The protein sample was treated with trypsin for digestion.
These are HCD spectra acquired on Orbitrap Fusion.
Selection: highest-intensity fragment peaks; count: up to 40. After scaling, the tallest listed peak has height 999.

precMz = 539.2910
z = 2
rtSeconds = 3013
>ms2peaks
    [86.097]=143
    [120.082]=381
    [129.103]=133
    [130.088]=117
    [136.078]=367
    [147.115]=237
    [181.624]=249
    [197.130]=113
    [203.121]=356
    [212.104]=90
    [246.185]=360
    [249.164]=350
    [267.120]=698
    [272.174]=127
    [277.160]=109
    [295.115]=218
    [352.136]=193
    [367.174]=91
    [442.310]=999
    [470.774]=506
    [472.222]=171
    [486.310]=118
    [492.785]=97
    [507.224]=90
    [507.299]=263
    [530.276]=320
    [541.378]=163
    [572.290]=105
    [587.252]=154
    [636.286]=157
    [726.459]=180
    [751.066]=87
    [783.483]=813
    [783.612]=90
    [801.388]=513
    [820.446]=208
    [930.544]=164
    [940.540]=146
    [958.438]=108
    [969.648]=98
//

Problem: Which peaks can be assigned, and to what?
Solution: 147.115: y1; 246.185: y2; 442.310: y4; 541.378: y5; 726.459: y7; 783.483: y8; 295.115: b2; 352.136: b3; 636.286: b6; 129.103: y1-H2O; 130.088: y1-NH3; 572.290: b6-CH4SO; 267.120: a2; 507.299: prec-CH4SO++; 197.130: VP internal; 120.082: immonium F

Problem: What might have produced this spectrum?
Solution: M(ox)FGGQVPVVK
Conf.: 99%